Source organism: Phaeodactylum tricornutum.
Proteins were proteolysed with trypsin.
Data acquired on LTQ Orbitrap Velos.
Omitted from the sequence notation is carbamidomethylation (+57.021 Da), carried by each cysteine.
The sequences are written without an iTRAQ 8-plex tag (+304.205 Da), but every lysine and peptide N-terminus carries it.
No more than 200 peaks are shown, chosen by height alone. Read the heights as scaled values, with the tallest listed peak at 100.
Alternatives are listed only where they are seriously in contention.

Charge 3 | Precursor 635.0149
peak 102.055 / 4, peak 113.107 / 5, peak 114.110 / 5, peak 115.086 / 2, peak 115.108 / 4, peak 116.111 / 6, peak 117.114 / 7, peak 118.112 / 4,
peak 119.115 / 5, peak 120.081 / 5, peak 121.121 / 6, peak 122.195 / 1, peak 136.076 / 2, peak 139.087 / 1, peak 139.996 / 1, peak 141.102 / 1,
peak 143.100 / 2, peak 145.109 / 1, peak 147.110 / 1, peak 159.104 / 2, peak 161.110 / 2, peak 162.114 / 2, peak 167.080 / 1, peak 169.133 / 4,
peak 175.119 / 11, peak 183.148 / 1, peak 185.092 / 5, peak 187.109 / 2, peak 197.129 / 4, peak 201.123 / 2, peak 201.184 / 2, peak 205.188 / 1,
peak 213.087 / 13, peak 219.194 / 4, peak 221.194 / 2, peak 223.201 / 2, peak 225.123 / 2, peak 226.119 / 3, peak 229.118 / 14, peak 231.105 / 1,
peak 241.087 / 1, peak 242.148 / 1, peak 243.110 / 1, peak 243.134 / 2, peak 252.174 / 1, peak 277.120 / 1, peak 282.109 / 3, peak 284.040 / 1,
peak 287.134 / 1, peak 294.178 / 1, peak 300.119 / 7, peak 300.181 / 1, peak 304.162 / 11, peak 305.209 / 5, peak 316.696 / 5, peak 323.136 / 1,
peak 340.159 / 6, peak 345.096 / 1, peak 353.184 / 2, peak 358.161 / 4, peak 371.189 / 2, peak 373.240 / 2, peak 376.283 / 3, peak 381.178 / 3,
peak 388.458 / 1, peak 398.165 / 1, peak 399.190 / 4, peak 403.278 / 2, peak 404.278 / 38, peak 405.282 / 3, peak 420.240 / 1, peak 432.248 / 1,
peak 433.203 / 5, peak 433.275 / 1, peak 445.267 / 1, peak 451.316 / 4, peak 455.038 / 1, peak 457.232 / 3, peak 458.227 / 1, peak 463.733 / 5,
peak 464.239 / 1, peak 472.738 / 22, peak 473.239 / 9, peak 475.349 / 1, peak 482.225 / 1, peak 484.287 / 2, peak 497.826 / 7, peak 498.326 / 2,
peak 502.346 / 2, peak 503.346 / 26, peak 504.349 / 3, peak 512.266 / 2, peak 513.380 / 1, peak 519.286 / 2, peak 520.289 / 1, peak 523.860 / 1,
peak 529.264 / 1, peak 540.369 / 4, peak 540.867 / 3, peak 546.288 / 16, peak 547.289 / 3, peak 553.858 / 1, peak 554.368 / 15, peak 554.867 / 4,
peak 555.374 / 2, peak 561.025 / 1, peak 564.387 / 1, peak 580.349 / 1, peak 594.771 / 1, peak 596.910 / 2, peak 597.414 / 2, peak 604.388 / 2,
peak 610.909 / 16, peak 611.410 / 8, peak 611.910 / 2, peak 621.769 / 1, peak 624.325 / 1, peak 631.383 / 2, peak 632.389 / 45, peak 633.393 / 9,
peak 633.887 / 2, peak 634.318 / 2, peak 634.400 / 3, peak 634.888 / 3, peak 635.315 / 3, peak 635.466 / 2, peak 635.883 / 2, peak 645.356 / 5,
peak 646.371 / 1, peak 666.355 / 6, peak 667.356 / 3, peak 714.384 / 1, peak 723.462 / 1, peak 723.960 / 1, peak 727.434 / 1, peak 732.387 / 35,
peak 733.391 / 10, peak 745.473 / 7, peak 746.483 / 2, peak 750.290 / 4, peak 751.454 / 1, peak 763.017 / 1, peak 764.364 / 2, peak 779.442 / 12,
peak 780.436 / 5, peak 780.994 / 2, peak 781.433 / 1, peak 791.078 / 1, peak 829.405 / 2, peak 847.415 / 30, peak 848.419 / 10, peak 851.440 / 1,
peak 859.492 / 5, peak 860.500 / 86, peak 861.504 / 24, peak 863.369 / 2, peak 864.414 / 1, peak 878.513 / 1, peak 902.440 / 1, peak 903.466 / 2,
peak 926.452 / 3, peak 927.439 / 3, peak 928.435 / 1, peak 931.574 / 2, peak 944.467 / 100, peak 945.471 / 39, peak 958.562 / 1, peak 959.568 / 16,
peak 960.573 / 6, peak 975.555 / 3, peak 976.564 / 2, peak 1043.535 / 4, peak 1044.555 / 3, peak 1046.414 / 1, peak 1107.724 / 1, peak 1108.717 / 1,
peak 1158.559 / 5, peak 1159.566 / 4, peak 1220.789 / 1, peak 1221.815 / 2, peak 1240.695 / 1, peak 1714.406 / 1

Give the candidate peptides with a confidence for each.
{"VVELDVPDSVLEER": "confident, 99%"}

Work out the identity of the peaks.
944.467 is y8 | 860.500 is b5 | 632.389 is b3 | 945.471 is y8 isotope | 404.278 is b1 | 732.387 is y6 | 847.415 is y7 | 503.346 is b2 | 861.504 is b5 isotope | 472.738 is y8^2+ | 959.568 is b6 | 546.288 is y4 | 229.118 is VE internal | 213.087 is PD internal | 304.162 is y2 | 175.119 is y1 | 733.391 is y6 isotope | 848.419 is y7 isotope | 633.393 is b3 isotope | 473.239 is y8^2+ isotope | 300.119 is PDS internal | 745.473 is b4 | 117.114 is reporter | 121.121 is reporter | 116.111 is reporter | 960.573 is b6 isotope | 433.203 is y3 | 1158.559 is y10 | 645.356 is y5 | 113.107 is reporter | 463.733 is y8-H2O^2+ | 119.115 is reporter | 114.110 is reporter | 185.092 is PD-CO internal | 169.133 is VP-CO internal | 358.161 is ELD internal | 1043.535 is y9 | 118.112 is reporter | 102.055 is Imm-E | 115.108 is reporter | 197.129 is VP internal | 1159.566 is y10 isotope | 376.283 is a1 | 282.109 is PDS-H2O internal | 926.452 is y8-H2O | 405.282 is b1 isotope | 457.232 is VELD internal | 634.400 is b3 2nd isotope | 504.349 is b2 isotope | 547.289 is y4 isotope | 927.439 is y8-NH3 | 604.388 is a3 | 829.405 is y7-H2O | 187.109 is SV internal | 931.574 is a6 | 225.123 is EL-H2O internal | 243.134 is EL internal | 746.483 is b4 isotope | 201.123 is VE-CO internal | 928.435 is y8-NH3 isotope | 529.264 is y4-NH3 | 714.384 is y6-H2O | 287.134 is y2-NH3 | 475.349 is a2 | 464.239 is y8-H2O^2+ isotope

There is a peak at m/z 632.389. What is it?
At m/z 632.389: b3, corresponding to the first 3 residues (VVE), charge 1+.

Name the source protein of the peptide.
Adenylate kinase active site lid domain-containing protein (PTTT1_LOCUS12853, A0A8J9T915), residues 108 to 121.

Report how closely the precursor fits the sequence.
Calc. m/z 635.0157, error -1.3 ppm.